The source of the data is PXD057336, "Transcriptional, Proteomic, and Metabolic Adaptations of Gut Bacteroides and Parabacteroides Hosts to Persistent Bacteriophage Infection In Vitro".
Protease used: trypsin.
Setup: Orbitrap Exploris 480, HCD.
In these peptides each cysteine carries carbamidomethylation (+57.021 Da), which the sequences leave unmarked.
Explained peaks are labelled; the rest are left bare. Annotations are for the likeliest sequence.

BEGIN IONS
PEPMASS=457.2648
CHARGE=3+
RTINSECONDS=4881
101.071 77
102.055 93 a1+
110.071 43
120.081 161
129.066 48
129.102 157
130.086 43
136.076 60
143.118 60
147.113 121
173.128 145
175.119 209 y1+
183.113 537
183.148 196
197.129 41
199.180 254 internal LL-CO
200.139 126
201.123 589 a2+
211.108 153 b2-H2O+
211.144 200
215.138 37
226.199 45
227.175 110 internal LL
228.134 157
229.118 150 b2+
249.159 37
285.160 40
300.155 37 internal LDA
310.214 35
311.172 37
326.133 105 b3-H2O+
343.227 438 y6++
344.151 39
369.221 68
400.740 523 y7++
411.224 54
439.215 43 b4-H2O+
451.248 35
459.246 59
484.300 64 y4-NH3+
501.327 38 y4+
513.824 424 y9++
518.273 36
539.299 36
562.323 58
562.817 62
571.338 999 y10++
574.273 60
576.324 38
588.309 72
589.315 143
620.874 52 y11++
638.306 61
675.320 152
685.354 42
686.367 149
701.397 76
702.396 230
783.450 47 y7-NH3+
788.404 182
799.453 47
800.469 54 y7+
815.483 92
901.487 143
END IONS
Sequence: EVDLLDAIAVRR
Confidence: 99%
Monoisotopic mass: 1368.7725 Da | Precursor mass error: +0.0 ppm | Explained intensity: 50% | Bonds covered: 7 of 11 | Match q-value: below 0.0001 | Taxon: Bacteroides intestinalis | Order not fixed by the main ion series: A7-I8, A9-R11
Probable co-eluting peptide: AGLNILLTDFHR, charge 3, m/z 457.26; its peaks: b2+ at 129.07; y3+ at 459.25; y4+ at 574.27; y5+ at 675.32; y6+ at 788.40; y7+ at 901.49